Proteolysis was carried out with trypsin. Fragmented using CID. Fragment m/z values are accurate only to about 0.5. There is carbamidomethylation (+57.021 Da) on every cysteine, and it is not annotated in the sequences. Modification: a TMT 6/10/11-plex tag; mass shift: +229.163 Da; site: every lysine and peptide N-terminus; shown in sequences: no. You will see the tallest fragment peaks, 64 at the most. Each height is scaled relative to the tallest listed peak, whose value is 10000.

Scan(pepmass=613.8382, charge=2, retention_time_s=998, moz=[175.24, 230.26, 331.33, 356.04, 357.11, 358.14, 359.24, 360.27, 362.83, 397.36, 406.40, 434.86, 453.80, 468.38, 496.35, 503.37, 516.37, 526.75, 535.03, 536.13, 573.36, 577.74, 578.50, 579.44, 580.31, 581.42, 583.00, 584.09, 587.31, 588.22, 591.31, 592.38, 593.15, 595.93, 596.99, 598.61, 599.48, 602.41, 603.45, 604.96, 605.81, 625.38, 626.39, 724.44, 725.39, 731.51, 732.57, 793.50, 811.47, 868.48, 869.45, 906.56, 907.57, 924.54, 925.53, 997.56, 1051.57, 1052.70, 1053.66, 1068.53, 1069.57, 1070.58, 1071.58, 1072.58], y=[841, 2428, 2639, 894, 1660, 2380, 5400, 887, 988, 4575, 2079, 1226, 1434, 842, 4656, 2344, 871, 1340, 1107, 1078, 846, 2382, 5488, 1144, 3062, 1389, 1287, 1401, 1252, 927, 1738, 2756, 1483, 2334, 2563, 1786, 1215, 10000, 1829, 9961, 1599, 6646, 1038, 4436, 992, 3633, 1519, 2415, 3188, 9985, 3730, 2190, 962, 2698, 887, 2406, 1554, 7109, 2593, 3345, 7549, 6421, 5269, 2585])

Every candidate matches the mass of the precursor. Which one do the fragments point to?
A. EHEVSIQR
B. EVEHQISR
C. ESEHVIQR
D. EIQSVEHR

Answer A: EHEVSIQR.

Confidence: very high
Peak assignments: [(175.24, "y1"), (503.37, "y4"), (602.41, "y5"), (731.51, "y6"), (868.48, "y7"), (434.86, "y7(2+)"), (359.24, "b1"), (496.35, "b2"), (625.38, "b3"), (724.44, "b4"), (811.47, "b5"), (406.40, "b5(2+)"), (924.54, "b6"), (1052.70, "b7"), (793.50, "b5-H2O"), (906.56, "b6-H2O"), (331.33, "a1"), (468.38, "a2"), (604.96, "parent-H2O(2+)"), (360.27, "b1+i"), (603.45, "y5+i"), (626.39, "b3+i"), (725.39, "b4+i"), (732.57, "y6+i"), (869.45, "y7+i"), (907.57, "b6-H2O+i"), (925.53, "b6+i"), (1053.66, "b7+i")]